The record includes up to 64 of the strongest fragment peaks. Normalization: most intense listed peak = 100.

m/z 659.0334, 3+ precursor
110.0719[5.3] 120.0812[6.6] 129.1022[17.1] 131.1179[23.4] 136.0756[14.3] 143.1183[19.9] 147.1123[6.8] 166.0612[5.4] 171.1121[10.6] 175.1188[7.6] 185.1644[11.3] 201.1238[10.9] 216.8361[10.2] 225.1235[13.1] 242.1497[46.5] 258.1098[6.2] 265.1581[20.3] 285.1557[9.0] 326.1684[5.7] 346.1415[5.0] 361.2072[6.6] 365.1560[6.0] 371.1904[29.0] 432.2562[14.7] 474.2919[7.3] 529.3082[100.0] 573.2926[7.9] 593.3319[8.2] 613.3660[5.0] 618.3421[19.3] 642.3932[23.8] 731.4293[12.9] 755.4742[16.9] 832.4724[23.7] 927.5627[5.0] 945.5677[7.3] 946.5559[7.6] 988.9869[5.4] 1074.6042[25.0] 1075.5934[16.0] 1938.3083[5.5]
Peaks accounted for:
175.1188,y1 +R
432.2562,y4 +SGI
529.3082,y5 +P
265.1581,y5(2+)
642.3932,y6 +L
755.4742,y7 +L
171.1121,b2 +GI
285.1557,b3 +N
143.1183,a2
136.0756,immonium Y
Top candidate: GINYSIKEDSLLLPSGIR (confidence 0.90)
Molecular formula: C88H147N23O28
Calculated mass: 1974.0786 Da
Bonds covered: 7 of 17
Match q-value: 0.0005
Taxon: Anncaliia algerae
Residues whose order the peaks leave open: G1-I2, Y4-L11, S15-I17

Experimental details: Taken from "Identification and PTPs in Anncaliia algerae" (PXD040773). The sample was prepared from Anncaliia algerae. The study sought new polar tube proteins of the microsporidian Anncaliia algerae. Polar tubes were purified from germinated spores, and their proteins were extracted in three ways (total extract, SDS extract, and sequential SDS then DTT extract) and identified by LC-MS/MS. Conditions of this sample: material: purified polar tubes from germinated spores; extract: sequential extract: 2.5% SDS, then 2.5% SDS with 100 mM DTT. Peptides were generated by digestion with trypsin. Run on Q Exactive HF, fragmented with HCD.